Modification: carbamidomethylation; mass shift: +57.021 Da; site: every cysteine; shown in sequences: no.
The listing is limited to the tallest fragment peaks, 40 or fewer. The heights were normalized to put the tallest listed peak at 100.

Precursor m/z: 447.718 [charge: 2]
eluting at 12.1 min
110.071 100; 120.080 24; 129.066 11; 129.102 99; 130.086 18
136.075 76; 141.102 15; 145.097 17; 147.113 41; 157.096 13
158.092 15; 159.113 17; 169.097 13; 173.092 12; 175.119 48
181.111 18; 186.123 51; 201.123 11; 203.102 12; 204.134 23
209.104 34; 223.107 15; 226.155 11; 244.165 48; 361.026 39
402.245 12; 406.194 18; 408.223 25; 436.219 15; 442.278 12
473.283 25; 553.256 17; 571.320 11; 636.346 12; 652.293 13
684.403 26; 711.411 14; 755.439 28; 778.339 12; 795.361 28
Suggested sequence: VGNAFSDGK, confident, 99%
Molecular formula: C38H59N11O14
Theoretical neutral mass: 893.4243 Da
Bond coverage: 6 of 8
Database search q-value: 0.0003
Measured neutral mass: 893.421 Da
Order not shown by the fragments: N3-A4, S6-D7
Peak annotations:
147.11: y1
204.13: y2
406.19: y4
553.26: y5
795.36: y8
157.10: b2
130.09: y1-NH3
186.12: y2-H2O
778.34: y8-NH3
129.10: a2
120.08: Imm-F

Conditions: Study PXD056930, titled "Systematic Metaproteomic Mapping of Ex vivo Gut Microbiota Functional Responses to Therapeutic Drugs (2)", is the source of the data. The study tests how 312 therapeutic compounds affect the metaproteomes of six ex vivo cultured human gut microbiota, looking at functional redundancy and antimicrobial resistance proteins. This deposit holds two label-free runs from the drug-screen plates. Conditions of this sample: organism: human gut metagenome; material: feces (ex vivo cultured gut microbiota). Protease: trypsin. Recorded with HCD fragmentation (instrument: Orbitrap Exploris 480).